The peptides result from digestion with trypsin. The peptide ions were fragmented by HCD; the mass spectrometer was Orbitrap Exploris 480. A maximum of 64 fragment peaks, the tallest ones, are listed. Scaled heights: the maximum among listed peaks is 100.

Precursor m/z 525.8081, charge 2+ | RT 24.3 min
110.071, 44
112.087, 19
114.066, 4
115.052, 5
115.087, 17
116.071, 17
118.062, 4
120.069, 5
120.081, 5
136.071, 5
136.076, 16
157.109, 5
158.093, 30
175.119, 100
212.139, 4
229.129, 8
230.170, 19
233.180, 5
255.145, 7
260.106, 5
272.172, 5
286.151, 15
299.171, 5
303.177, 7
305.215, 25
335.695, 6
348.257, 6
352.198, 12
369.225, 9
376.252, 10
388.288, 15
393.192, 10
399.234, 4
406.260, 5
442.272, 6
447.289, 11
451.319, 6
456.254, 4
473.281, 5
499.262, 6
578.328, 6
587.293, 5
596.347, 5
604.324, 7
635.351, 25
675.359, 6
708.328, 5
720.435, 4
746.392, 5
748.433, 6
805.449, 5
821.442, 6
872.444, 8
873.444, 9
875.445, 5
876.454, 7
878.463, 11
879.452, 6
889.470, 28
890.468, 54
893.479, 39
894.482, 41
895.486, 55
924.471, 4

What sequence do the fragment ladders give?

Charge 2+ and m/z 525.8081 put the neutral mass of the precursor at 1049.602 Da.

y ions in order from the C-terminus, measured from water plus a proton (19.018):
y1 175.119: +156.101 = R
y(n) 303.177: +128.058 = a gap, perhaps Q, or A + G
y(n) 473.281: +170.104 = a gap, perhaps A + V, or G + L/I
y(n) 604.324: +131.043 = M
y(n) 675.359: +71.035 = A
Spacing between the final y ion and MH+: 375.25 = A with the terminal +304.21

b series (read from the N-terminus; start 1.007, a proton):
b1 376.252: +375.245 = A with the terminal +304.21
b2 447.289: +71.037 = A
b3 578.328: +131.039 = M
b4 635.351: +57.023 = G
b5 748.433: +113.082 = L/I
b6 805.449: +57.016 = G
Delta mass, final b ion to full peptide (MH+ minus water): 227.15 = a gap, perhaps A + R

Joining the ladders at b 805.449 and y 175.119: 71.05 = A

This spectrum was matched to [+304.2071]-AAMGLGAR, which has a computed mass of 1049.598 Da. Telling L from I takes more than these masses.

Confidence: 0.99
Fragment annotation: 175.119 [y1], 303.177 [y3], 473.281 [y5], 604.324 [y6], 675.359 [y7], 376.252 [b1], 447.289 [b2], 578.328 [b3], 635.351 [b4], 748.433 [b5], 805.449 [b6], 157.109 [y1-H2O], 158.093 [y1-NH3], 229.129 [y2-NH3], 286.151 [y3-NH3], 399.234 [y4-NH3], 456.254 [y5-NH3], 587.293 [y6-NH3], 348.257 [a1], 720.435 [a5], 260.106 [internal AMG], 299.171 [internal GLGA], 112.087 [imm R-NH3], 305.215 [whole tag]